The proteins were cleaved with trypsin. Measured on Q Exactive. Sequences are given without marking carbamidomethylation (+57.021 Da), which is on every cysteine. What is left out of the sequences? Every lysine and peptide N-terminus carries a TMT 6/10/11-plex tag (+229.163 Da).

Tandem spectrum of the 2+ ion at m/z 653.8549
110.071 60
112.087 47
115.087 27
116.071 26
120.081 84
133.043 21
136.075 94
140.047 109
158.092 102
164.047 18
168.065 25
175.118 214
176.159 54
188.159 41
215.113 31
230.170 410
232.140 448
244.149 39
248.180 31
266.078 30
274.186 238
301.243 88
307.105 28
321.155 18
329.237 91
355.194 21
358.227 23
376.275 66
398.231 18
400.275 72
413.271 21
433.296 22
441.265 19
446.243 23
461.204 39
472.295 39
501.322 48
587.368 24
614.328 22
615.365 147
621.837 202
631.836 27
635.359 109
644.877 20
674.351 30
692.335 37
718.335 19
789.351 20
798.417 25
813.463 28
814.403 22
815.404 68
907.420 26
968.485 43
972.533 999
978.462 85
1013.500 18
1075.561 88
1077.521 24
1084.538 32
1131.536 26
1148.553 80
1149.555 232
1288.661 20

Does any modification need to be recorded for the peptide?
No modifications to list.

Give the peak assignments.
m/z 175.12: y1 +R
m/z 232.14: y2 +G
m/z 692.34: y6
m/z 907.42: y8 +TN
m/z 978.46: y9 +A
m/z 329.24: b1 +V
m/z 400.28: b2 +A
m/z 501.32: b3 +T
m/z 615.37: b4 +N
m/z 813.46: b6 +PT
m/z 1075.56: b8 +FD
m/z 158.09: y1-NH3
m/z 215.11: y2-NH3
m/z 789.35: y7-NH3
m/z 301.24: a1
m/z 587.37: a4
m/z 461.20: int. PTFD
m/z 112.09: imm R-NH3
m/z 120.08: imm F
m/z 230.17: whole tag

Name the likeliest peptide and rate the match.
VATNPTFDGR 0.99

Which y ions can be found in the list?
y1, y2, y6, y8 and y9.

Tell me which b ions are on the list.
b1, b2, b3, b4, b6 and b8.